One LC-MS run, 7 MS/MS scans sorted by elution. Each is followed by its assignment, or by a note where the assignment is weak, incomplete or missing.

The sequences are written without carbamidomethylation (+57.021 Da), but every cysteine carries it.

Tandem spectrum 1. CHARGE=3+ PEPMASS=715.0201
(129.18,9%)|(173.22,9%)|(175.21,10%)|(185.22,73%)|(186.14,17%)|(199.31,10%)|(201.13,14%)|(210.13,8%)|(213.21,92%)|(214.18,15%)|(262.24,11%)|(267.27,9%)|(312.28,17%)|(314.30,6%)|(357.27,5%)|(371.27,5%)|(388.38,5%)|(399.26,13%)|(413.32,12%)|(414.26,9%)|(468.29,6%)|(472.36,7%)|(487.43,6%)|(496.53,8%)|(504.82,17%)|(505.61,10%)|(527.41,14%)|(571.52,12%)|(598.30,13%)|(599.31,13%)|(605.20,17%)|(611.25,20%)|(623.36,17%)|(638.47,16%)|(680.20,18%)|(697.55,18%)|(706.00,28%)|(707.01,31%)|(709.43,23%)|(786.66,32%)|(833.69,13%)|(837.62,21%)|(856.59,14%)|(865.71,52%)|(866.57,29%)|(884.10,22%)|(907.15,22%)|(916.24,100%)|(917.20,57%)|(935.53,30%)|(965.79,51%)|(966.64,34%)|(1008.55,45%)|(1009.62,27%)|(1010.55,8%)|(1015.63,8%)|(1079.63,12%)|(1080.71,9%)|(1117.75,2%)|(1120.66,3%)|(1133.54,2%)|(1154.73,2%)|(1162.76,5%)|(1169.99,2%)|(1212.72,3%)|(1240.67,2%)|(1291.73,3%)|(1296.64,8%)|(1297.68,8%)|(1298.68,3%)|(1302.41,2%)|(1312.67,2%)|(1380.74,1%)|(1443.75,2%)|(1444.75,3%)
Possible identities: {"VLVTGTGAM[Oxidation]GCAPAELAQHSR at M+1": "secure, 99%"}
Chemical formula: C88H148N28O30S2
Measured neutral mass: 2142.038 Da (M+1 peak)
Peak identities: 916.24: y(18)²⁺, 213.21: b(2), 185.22: a(2), 865.71: y(17)²⁺, 965.79: y(19)²⁺, 1008.55: y(9), 786.66: y(15)²⁺, 1009.62: y(9)+i, 907.15: y(18)-H2O²⁺, 504.82: y(9)²⁺, 312.28: b(3), 527.41: y(4), 856.59: y(17)-H2O²⁺, 598.30: y(5), 399.26: y(3), 571.52: b(6) or y(17)-H2O³⁺, 413.32: b(4), 1079.63: y(10), 262.24: y(2), 175.21: y(1), 1080.71: y(10)+i, 1297.68: y(12)+i, 1296.64: y(12), 1443.75: y(13)

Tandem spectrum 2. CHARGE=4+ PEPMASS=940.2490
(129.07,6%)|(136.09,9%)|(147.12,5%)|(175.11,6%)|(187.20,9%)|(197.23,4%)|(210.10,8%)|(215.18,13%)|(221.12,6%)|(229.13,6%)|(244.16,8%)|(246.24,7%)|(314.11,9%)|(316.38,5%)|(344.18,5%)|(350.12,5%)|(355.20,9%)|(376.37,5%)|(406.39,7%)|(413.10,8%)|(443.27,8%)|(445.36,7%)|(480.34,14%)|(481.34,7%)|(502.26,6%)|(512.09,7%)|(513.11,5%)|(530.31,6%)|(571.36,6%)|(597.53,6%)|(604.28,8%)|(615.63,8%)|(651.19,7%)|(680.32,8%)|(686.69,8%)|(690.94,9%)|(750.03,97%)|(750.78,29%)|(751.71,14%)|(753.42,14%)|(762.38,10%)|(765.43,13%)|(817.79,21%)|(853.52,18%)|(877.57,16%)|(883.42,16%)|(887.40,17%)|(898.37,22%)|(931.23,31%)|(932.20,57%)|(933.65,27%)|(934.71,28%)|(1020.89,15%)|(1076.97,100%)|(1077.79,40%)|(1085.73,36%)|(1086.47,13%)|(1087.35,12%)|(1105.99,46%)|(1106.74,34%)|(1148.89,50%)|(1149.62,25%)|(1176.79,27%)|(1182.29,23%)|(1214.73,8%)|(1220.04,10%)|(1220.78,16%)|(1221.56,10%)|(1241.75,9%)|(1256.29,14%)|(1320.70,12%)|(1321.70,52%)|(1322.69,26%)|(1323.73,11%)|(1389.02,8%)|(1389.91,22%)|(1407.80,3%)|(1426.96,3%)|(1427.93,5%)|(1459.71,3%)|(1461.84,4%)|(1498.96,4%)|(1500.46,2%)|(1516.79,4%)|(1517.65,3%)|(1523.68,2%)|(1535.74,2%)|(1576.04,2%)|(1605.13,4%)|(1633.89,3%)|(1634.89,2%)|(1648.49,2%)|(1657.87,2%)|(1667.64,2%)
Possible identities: {"VDVESPAVLAPAKEPTPAPVEVADEKIHNPPPVESK at M+1": "probable, 85%"}
Chemical formula: C168H270N42O55
Protein's organism: Arabidopsis thaliana
Measured neutral mass: 3756.967 Da (M+1 peak)
Peak identities: 1076.97: y(20)²⁺ or y(31)³⁺, 1148.89: y(33)³⁺, 1105.99: y(32)³⁺, 1149.62: b(12), 887.40: b(18)²⁺, 1020.89: y(29)³⁺, 753.42: y(7), 215.18: b(2), 1320.70: b(26)²⁺, 1220.04: y(35)³⁺, 314.11: b(3), 187.20: a(2), 680.32: b(7)-H2O or y(19)-H2O³⁺, 443.27: b(4), 1389.02: y(26)²⁺, 512.09: b(5)-H2O, 445.36: y(4)-NH3, 502.26: a(5), 129.07: y(1)-H2O, 530.31: b(5), 147.12: y(1), 197.23: b(2)-H2O

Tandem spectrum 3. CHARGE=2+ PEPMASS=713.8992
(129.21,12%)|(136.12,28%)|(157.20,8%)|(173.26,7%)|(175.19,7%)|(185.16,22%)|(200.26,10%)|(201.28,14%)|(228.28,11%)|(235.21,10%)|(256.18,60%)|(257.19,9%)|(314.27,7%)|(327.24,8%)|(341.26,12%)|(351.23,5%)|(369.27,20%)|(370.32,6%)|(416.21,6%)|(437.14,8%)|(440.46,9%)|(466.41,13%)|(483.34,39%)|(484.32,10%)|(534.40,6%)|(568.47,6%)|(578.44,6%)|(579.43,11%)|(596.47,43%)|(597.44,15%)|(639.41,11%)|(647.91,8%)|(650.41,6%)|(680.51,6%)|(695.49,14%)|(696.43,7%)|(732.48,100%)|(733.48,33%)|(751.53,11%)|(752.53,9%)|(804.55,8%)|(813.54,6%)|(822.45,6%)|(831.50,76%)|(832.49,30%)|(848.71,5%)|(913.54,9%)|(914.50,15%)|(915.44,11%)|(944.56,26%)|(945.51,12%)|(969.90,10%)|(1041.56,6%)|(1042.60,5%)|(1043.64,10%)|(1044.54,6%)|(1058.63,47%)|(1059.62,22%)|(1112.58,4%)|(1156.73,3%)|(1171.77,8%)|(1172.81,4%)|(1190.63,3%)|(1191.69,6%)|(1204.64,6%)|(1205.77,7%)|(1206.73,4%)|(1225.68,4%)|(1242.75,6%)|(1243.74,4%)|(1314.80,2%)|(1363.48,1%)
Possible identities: {"[Acetyl]-AAALNIVPTSTGAAK": "favoured, 75%"}
Measured neutral mass: 1425.784 Da
Peak identities: 732.48: y(8), 831.50: y(9), 256.18: b(3), 1058.63: y(11), 596.47: b(6), 483.34: b(5), 733.48: y(8)+i, 832.49: y(9)+i, 944.56: y(10), 185.16: b(2), 1059.62: y(11)+i, 369.27: b(4), 597.44: b(6)+i, 695.49: b(7), 466.41: b(5)-NH3, 945.51: y(10)+i, 341.26: a(4), 129.21: y(1)-H2O, 579.43: b(6)-NH3, 228.28: a(3), 484.32: b(5)+i, 200.26: y(2)-H2O, 1171.77: y(12), 157.20: a(2), 696.43: b(7)+i, 568.47: a(6), 578.44: b(6)-H2O, 370.32: b(4)+i, 534.40: y(6), 1242.75: y(13), 416.21: y(9)²⁺, 1191.69: b(13)-H2O, 813.54: y(9)-H2O, 1041.56: y(11)-NH3, 351.23: b(4)-H2O, 1243.74: y(13)+i, 1172.81: y(12)+i, 1225.68: y(13)-NH3

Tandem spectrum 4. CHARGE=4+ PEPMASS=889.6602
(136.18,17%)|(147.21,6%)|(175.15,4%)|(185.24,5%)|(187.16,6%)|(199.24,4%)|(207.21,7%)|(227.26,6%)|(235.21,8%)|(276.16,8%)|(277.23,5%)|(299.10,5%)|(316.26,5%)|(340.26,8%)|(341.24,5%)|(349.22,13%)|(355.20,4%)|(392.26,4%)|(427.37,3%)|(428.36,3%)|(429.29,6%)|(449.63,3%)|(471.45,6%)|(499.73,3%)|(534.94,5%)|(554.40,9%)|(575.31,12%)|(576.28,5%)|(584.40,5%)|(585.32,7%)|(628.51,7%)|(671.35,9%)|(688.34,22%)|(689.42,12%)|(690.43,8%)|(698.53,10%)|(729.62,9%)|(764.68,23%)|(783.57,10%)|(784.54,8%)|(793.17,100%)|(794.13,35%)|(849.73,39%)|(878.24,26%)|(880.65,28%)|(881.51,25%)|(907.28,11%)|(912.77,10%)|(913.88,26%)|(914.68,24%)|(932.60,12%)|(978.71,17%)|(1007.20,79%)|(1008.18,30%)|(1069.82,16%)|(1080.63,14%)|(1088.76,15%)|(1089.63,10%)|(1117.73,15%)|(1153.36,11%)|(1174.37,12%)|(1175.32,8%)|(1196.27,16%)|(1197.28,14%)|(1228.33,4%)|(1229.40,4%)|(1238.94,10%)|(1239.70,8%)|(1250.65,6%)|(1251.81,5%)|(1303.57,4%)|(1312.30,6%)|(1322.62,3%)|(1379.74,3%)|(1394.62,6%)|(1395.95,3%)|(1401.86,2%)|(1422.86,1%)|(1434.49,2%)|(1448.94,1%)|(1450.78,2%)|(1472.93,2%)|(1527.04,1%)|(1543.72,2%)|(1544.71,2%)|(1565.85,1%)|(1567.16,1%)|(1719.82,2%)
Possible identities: {"YANPEIMIM[Oxidation]ENGYGEELGASDSVAVGTADHNRK at M+1": "favoured, 70%", "YANPEIMIM[Oxidation]ENGYGEELGASDSVAVGTADHN[Deamidated]RK": "outside chance, 15%", "YANPEIM[Oxidation]IMENGYGEELGASDSVAVGTADHNRK at M+1": "outside chance, 5%"}
Measured neutral mass: 3554.612 Da (M+1 peak)
Peak identities (top candidate): 793.17: y(16)²⁺, 1007.20: y(20)²⁺, 849.73: y(17)²⁺, 913.88: y(18)²⁺, 764.68: y(15)²⁺, 688.34: b(6), 136.18: Y immonium, 978.71: y(19)²⁺, 1069.82: y(30)³⁺, 1088.76: y(21)²⁺, 349.22: b(3), 689.42: b(6)+i, 1174.37: y(23)²⁺, 575.31: b(5), 932.60: b(8), 1238.94: y(24)²⁺, 912.77: y(26)³⁺, 554.40: y(4), 671.35: b(6)-NH3, 235.21: b(2), 207.21: a(2), 429.29: b(4)-NH3, 1312.30: y(25)²⁺, 147.21: y(1), 576.28: b(5)+i, 584.40: y(11)²⁺, 534.94: y(10)²⁺, 1379.74: b(12), 1322.62: b(11)

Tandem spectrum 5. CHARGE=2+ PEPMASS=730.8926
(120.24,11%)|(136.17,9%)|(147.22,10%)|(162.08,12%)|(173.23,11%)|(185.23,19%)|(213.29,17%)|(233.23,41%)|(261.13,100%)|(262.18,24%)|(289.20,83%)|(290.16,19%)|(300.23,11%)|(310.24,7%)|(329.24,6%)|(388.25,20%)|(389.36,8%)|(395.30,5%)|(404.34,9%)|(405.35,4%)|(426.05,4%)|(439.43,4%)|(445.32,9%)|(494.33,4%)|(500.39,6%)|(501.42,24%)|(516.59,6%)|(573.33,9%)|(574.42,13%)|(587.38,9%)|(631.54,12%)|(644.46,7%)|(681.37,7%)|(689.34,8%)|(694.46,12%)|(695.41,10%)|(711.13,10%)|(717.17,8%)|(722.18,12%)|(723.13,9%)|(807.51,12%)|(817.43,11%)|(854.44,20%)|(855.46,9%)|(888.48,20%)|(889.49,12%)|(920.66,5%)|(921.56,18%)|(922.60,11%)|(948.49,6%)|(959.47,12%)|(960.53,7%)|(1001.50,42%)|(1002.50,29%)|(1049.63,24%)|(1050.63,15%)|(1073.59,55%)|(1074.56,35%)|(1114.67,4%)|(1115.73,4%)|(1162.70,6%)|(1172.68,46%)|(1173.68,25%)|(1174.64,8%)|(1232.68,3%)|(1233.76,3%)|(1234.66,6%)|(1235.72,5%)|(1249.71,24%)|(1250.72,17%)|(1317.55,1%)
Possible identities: {"[Delta:H(2)C(2)]-VYVGQAQDGISAVK": "probable, 85%"}
Measured neutral mass: 1459.771 Da
Peak identities: 261.13: a(2), 289.20: b(2), 1073.59: y(11), 1172.68: y(12), 1074.56: y(11)+i, 1173.68: y(12)+i, 388.25: b(3), 888.48: y(9), 574.42: y(6), 722.18: precursor-H2O²⁺, 889.49: y(9)+i, 300.23: y(3)-NH3, 817.43: y(8), 147.22: y(1), 445.32: b(4), 136.17: Y immonium, 573.33: b(5), 404.34: y(4), 689.34: y(7), 644.46: b(6), 500.39: y(5)-NH3

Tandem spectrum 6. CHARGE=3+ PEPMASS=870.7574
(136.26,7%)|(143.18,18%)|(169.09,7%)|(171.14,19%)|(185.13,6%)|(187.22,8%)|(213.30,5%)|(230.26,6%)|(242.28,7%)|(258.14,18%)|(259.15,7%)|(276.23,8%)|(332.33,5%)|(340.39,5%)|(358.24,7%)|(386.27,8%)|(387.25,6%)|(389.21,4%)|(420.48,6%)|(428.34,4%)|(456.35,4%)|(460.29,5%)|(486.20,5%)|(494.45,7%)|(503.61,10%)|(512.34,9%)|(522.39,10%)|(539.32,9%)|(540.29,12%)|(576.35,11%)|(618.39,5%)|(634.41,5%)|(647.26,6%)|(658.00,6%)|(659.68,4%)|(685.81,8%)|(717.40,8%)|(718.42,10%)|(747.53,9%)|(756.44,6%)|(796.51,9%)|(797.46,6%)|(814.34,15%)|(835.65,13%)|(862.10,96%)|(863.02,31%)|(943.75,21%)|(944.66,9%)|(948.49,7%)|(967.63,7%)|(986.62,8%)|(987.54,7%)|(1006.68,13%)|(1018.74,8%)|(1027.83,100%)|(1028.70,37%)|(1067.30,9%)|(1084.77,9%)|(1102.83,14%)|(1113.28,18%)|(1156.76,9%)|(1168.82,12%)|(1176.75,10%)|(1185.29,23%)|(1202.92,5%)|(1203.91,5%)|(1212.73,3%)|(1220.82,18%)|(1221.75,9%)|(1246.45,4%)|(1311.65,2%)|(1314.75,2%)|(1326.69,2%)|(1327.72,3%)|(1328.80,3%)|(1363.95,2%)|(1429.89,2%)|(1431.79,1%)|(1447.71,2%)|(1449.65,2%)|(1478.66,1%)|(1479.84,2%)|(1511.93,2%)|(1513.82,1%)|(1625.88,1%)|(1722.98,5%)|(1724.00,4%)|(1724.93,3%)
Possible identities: {"GLAGSGNPAYPGGPFFNP[Oxidation]LGFGKDEK": "uncertain, 50%"}
Measured neutral mass: 2609.250 Da
Peak identities: 1027.83: y(19)²⁺, 862.10: y(16)²⁺, 1185.29: y(23)²⁺, 943.75: y(17)²⁺, 171.14: b(2), 258.14: y(2)-H2O, 1113.28: y(21)²⁺, 1220.82: y(24)²⁺, 143.18: a(2), 814.34: y(24)³⁺, 1006.68: y(9), 540.29: b(7)-NH3, 576.35: y(5), 539.32: b(7)-H2O, 1156.76: y(22)²⁺, 747.53: y(13)-H2O²⁺, 1084.77: y(20)²⁺, 685.81: y(19)³⁺, 386.27: b(5), 276.23: y(2), 242.28: b(3), 136.26: Y immonium, 967.63: b(11)-H2O, 358.24: a(5), 756.44: y(13)²⁺, 1722.98: y(16), 634.41: y(11)²⁺, 1724.00: y(16)+i, 1326.69: b(15)-NH3, 1511.93: y(13), 1625.88: y(15)

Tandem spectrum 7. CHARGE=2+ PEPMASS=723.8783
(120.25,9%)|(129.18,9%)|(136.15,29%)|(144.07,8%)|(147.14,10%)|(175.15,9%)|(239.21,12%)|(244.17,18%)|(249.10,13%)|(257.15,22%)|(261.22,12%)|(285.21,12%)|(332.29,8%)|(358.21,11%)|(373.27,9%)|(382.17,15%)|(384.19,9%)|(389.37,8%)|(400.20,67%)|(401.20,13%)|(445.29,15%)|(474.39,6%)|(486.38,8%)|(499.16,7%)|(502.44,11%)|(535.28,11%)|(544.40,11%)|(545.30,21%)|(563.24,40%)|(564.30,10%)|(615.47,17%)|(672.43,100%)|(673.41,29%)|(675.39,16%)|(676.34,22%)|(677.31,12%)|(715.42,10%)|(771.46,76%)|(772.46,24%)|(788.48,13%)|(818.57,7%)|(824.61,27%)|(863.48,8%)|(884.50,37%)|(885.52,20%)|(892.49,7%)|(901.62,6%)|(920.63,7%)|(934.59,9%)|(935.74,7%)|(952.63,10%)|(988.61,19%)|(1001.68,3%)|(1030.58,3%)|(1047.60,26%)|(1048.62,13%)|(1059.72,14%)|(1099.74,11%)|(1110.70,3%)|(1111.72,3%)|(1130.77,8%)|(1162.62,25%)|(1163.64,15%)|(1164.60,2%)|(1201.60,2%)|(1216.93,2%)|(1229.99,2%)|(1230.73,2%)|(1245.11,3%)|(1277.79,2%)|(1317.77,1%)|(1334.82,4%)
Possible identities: {"[Acetyl]-ELDYLVGAVSNPK": "probable, 90%"}
Chemical formula: C65H103N15O22
Measured neutral mass: 1445.742 Da
Peak identities: 672.43: y(7), 771.46: y(8), 400.20: b(3), 563.24: b(4), 884.50: y(9), 673.41: y(7)+i, 136.15: Y immonium, 1047.60: y(10), 1162.62: y(11), 772.46: y(8)+i, 257.15: a(2), 676.34: b(5), 545.30: b(4)-H2O, 885.52: y(9)+i, 244.17: y(2), 615.47: y(6), 1163.64: y(11)+i, 382.17: b(3)-H2O, 445.29: y(4), 1048.62: y(10)+i, 401.20: b(3)+i, 677.31: b(5)+i, 285.21: b(2), 544.40: y(5), 535.28: a(4), 358.21: y(3), 147.14: y(1), 564.30: b(4)+i, 129.18: y(1)-H2O, 144.07: a(1), 1030.58: y(10)-NH3

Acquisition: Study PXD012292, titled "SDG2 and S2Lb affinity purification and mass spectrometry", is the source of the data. Taxon: Arabidopsis thaliana. Anti-GFP or anti-MYC trap immunoprecipitation from 10-day-old seedlings in modified RIPA buffer; single SDS-PAGE gel slice, in-gel trypsin/LysC digestion; nanoLC C18 100-min gradient on Orbitrap Fusion, HCD MS/MS in ion trap. The digestion used trypsin. Acquisition was done on Orbitrap Fusion. Fragment masses are of low resolution, good to about 0.5 m/z.